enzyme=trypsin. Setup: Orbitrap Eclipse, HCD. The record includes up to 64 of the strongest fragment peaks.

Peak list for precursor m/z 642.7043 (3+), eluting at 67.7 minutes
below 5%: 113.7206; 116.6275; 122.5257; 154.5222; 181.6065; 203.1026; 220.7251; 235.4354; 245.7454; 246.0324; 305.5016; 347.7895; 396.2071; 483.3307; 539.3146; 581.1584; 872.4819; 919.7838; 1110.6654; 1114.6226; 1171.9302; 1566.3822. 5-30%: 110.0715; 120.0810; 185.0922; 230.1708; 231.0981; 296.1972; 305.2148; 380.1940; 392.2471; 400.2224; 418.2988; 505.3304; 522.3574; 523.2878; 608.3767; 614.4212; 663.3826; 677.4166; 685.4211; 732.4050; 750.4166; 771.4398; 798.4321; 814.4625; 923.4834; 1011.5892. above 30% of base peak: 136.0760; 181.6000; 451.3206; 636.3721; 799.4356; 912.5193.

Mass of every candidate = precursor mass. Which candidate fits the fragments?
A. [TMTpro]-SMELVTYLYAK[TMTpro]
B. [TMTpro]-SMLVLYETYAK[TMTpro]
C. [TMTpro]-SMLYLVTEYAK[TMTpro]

Candidate C, [TMTpro]-SMLYLVTEYAK[TMTpro].

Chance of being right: 99%
Marked peaks: b(4) = 799.44, b(3) = 636.37, immonium Y = 136.08, y(1) = 451.32, b(5) = 912.52, y(2) = 522.36, b(2) = 523.29, y(3) = 685.42, whole tag = 305.21, b(1) = 392.25, a(4) = 771.44, y(2)-NH3 = 505.33, a(3) = 608.38, internal TE = 231.10, y(4) = 814.46, b(6) = 1011.59, internal TE-CO = 203.10